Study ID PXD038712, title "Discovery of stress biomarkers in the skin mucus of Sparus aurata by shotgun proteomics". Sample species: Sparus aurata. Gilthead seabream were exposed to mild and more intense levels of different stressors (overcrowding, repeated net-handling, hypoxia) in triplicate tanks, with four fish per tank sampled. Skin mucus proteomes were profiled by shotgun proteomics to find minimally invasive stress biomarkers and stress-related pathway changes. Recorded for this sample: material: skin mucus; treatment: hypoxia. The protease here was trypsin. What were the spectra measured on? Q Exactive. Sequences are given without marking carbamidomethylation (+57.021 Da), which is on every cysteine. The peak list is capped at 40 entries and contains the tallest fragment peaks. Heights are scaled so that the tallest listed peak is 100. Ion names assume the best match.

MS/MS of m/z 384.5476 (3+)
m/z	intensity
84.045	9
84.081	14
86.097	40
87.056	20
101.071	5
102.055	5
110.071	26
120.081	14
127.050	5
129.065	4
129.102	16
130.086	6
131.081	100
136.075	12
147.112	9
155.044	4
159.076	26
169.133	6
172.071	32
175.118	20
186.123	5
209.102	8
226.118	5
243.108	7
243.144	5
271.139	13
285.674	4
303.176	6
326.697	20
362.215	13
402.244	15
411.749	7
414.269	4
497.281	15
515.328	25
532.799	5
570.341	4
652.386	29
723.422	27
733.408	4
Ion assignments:
* 175.118 = y1 +R
* 303.176 = y2 +Q
* 402.244 = y3 +V
* 515.328 = y4 +L
* 652.386 = y5 +H
* 326.697 = y5^2
* 723.422 = y6 +A
* 362.215 = y6^2
* 411.749 = y7^2 +V
* 497.281 = y9^2 +GN
* 532.799 = y10^2 +A
* 159.076 = b2 +SA
* 131.081 = a2
* 129.065 = int AG
* 172.071 = int GN
* 209.102 = int AH
* 243.108 = int AGN
* 271.139 = int GNV
* 84.045 = immonium Q-NH3
* 86.097 = immonium L/I
* 87.056 = immonium N
* 101.071 = immonium Q
* 110.071 = immonium H
Ranking: {"SAGNVAHLVQR": "firm, 99%"}
Modifications: none
Monoisotopic mass: 1150.6207 Da
Error: +0.2 ppm
Backbone bonds with an ion: 9 of 10
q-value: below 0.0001